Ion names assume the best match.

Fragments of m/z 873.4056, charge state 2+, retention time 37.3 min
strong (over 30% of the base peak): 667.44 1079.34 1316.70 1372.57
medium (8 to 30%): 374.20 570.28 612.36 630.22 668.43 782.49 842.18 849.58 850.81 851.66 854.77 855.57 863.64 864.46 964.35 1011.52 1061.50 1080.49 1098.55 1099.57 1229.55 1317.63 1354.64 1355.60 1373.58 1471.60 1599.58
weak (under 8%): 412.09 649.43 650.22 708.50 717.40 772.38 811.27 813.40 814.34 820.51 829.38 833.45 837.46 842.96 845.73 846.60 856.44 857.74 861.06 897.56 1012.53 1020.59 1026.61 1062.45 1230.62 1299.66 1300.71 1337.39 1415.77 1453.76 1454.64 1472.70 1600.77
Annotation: 374.20 is y3 | 412.09 is b5-18 | 570.28 is y5 | 630.22 is b7-18 | 649.43 is y6-18 | 667.44 is y6 | 668.43 is y6 iso1 | 708.50 is y13^2+ | 717.40 is b8-18 | 782.49 is y7 | 897.56 is y8 | 964.35 is b10 | 1011.52 is y9 | 1012.53 is y9 iso1 | 1061.50 is b11-18 | 1079.34 is b11 | 1098.55 is y10 | 1099.57 is y10 iso1 | 1229.55 is y11 | 1230.62 is y11 iso1 | 1299.66 is y12-17 | 1300.71 is y12-17 iso1 | 1316.70 is y12 | 1317.63 is y12 iso1 | 1354.64 is b14-18 | 1355.60 is b14-18 iso1 | 1372.57 is b14 | 1373.58 is b14 iso1 | 1415.77 is y13 | 1453.76 is b15-18 | 1454.64 is b15-17 | 1471.60 is b15 | 1472.70 is b15 iso1 | 1599.58 is b16 | 1600.77 is b16 iso1
Candidate: DGGTVSMSNDDPPVVQK
Reliability: 0.99
Formula: C71H116N20O29S
Mass error: +1.6 ppm
Matched intensity: 67%
Bonds covered: 12 of 16
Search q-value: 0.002
Termini: one end was not made by the enzyme

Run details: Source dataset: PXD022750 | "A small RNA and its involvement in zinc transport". This sample is of Haloferax volcanii origin. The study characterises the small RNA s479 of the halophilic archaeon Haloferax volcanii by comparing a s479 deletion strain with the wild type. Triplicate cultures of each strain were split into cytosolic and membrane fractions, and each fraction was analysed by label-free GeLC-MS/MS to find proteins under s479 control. Sample conditions: strain: H66; genotype: wild type; material: cells; extract: cytosolic fraction; medium: Hv-Ca medium with uracil; time: exponential phase (OD650 0.6-0.74). The proteins had been digested by trypsin. Which instrument and fragmentation? LTQ Orbitrap Velos and CID. The fragment scans are low resolution (about ±0.5 m/z).